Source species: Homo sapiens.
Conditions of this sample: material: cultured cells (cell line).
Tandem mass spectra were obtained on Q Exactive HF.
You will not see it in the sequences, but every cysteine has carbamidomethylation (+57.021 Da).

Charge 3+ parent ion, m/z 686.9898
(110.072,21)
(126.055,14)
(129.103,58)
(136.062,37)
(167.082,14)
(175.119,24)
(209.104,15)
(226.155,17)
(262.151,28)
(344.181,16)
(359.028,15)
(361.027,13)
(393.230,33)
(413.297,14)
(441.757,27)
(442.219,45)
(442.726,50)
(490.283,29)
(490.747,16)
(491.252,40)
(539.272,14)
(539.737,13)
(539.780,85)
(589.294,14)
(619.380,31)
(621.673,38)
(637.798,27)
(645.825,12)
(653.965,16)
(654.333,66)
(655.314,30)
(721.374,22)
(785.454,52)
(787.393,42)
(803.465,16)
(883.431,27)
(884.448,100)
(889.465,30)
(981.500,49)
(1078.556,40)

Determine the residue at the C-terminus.
The residue is arginine (R).

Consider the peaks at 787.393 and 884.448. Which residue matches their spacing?
A residue mass of 97.053, that of proline (P), matches the observed gap of 97.055.

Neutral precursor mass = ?
2057.948 Da, obtained as 3 × (m/z − 1.00728).

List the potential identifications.
- KRKHS[+79.9663]PS[+79.9663]PPPPTPTESR - 99%

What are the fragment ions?
884.448 [y8] | 539.780 [y10++] | 654.333 [prec-H3PO4+++] | 442.726 [y8++] | 981.500 [y9] | 442.219 [b7-H3PO4++] | 787.393 [y7] | 1078.556 [y10] | 491.252 [y9++] | 619.380 [b5-H3PO4] | 262.151 [y2] | 883.431 [b7-H3PO4] | 175.119 [y1] | 110.072 [immonium H] | 490.747 [b8-H3PO4++] | 589.294 [y5] | 413.297 [b3] | 539.272 [b9-H3PO4++] | 539.737 [b8++]

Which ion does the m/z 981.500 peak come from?
The signal at m/z 981.500 is annotated y9: the last 9 residues (PPPTPTESR), charge 1+.

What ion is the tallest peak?
You are looking at y8 at m/z 884.448, which corresponds to the last 8 residues (PPTPTESR), charge 1+.